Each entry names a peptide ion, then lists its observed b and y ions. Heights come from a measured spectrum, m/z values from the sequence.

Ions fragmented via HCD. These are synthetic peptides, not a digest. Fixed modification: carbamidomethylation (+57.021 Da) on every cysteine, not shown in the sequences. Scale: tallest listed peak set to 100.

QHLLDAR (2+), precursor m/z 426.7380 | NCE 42
175.119 23 y1
246.156 100 y2
266.125 2 b2
361.183 7 y3
474.267 8 y4
587.351 14 y5
724.410 1 y6

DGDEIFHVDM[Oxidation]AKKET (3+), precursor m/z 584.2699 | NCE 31
120.066 33 y1
173.056 55 b2
249.108 5 y2
288.083 57 b3
362.189 10 y6++
377.203 18 y3
417.125 34 b4
419.702 6 y7++
469.237 10 y8++
505.298 6 y4
530.209 6 b5
537.766 42 y9++
611.300 100 y10++
667.842 50 y11++
723.371 26 y6
732.364 39 y12++
789.877 38 y13++
816.372 6 b14++
818.388 22 y14++
838.398 11 y7
937.466 12 y8
1074.525 3 y9

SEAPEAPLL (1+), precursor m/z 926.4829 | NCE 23
288.119 2 b3
342.239 49 y3
385.172 3 b4
413.276 14 y4
514.214 7 b5
585.251 100 b6
639.371 65 y6
682.304 5 b7
710.408 19 y7
795.388 17 b8

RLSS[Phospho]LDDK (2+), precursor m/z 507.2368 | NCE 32
147.113 36 y1
262.140 100 y2
270.192 14 b2
377.167 10 y3
490.251 1 y4
524.223 2 b4
752.334 20 b6
867.361 6 b7

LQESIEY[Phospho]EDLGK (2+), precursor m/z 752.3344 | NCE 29
147.113 21 y1
204.134 19 y2
242.150 87 b2
317.218 20 y3
371.193 29 b3
432.245 8 y4
458.225 6 b4
804.318 33 y6
933.360 70 y7
1046.444 45 y8
1133.476 72 y9
1262.519 100 y10

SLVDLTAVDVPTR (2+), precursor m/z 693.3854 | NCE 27
175.119 3 y1
201.123 82 b2
276.167 1 y2
300.192 18 b3
373.219 52 y3
415.219 34 b4
472.288 50 y4
486.280 3 y9++
528.303 15 b5
587.315 51 y5
593.327 7 y11++
629.350 10 b6
686.383 56 y6
700.388 7 b7
757.420 70 y7
799.456 4 b8
858.468 100 y8
914.483 3 b9
971.552 22 y9
1013.551 2 b10
1086.579 54 y10
1185.647 18 y11

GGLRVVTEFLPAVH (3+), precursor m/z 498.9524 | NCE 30
156.077 48 y1
212.121 22 y4++
242.156 1 b5++
255.145 22 y2
268.663 3 y5++
291.690 1 b6++
326.182 8 y3
342.214 3 b7++
384.235 5 b4
406.735 4 b8++
423.235 100 y4
480.269 2 b9++
483.304 6 b5
536.319 14 y5
582.372 16 b6
585.338 1 b11++
812.462 53 b8
913.478 4 y8
959.531 39 b9
1072.615 4 b10

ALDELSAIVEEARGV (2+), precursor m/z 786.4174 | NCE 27
175.108 1 y2
185.128 15 b2
300.155 21 b3
331.209 11 y3
402.246 16 y4
429.198 47 b4
531.289 19 y5
542.282 21 b5
572.322 1 y11++
629.314 16 b6
660.331 49 y6
699.367 4 b13++
700.351 24 b7
727.878 1 b14++
759.400 86 y7
813.435 16 b8
872.484 63 y8
912.504 6 b9
943.521 46 y9
1030.553 100 y10
1041.546 2 b10
1143.637 23 y11
1272.679 6 y12
1387.706 12 y13

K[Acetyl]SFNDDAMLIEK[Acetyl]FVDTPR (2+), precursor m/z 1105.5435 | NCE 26
258.145 23 b2
272.172 38 y2
373.219 45 y3
405.213 9 b3
488.246 39 y4
519.256 14 b4
587.315 36 y5
634.283 7 b5
734.383 58 y6
749.310 6 b6
820.347 6 b7
904.489 37 y7
951.388 6 b8
1033.531 100 y8
1064.472 8 b9
1146.615 86 y9
1177.556 7 b10
1259.699 73 y10
1390.740 42 y11
1461.777 24 y12
1576.804 19 y13
1691.831 6 y14

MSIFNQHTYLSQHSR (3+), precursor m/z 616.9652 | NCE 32
175.119 11 y1
200.109 1 y3++
219.080 30 b2
262.151 11 y2
307.654 2 y5++
332.164 4 b3
364.196 1 y6++
399.210 14 y3
445.728 1 y7++
527.268 10 y4
564.781 23 y9++
614.300 40 y5
618.298 2 b10++
628.810 7 y10++
685.832 32 y11++
727.385 29 y6
759.366 100 y12++
815.908 40 y13++
859.424 76 y14++
890.448 39 y7
991.496 52 y8
1128.554 30 y9
1256.613 6 y10
1370.656 2 y11